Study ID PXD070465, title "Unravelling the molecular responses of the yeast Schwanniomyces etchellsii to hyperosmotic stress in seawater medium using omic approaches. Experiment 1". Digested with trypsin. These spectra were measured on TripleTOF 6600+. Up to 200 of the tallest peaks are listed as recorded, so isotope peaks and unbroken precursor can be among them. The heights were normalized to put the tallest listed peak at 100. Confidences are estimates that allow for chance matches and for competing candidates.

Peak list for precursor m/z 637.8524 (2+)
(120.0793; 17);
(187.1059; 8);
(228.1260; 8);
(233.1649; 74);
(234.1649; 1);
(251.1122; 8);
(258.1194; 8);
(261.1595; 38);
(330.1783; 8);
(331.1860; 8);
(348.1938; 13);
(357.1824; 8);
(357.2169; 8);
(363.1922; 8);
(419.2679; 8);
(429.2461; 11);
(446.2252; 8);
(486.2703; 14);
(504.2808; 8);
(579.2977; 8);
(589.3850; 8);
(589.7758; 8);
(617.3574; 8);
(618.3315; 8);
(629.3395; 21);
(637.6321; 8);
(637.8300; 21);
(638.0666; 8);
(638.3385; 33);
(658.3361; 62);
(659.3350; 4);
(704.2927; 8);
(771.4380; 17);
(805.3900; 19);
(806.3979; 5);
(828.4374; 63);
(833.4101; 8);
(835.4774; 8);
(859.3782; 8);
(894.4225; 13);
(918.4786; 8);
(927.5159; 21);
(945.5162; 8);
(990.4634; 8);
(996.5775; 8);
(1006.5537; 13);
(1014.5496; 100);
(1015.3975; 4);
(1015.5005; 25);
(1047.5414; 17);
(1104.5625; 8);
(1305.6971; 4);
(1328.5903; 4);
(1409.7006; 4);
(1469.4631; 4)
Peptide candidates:
* FISVGLPPTSEK (99%)
Modified residues: none
Chemical formula: C59H95N13O18
Calculated mass: 1273.6918 Da
Precursor mass error: -1.2 ppm
Matched intensity: 59%
Backbone bonds with an ion: 6 of 11
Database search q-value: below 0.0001
Order not shown by the fragments: F1-I2, P7-T9, S10-K12
Marked peaks:
ion	m/z
y10	1014.5496
a2	233.1649
y8	828.4374
y6	658.3361
b2	261.1595
prec-NH3 2+	629.3395
y9	927.5159
Imm-F	120.0793
y7	771.4380
b5-H2O	486.2703
b3	348.1938
b4-H2O	429.2461
internal-SV	187.1059
b3-H2O	330.1783
y3	363.1922
y4-H2O	446.2252
b5	504.2808
b6	617.3574
y6 13C	659.3350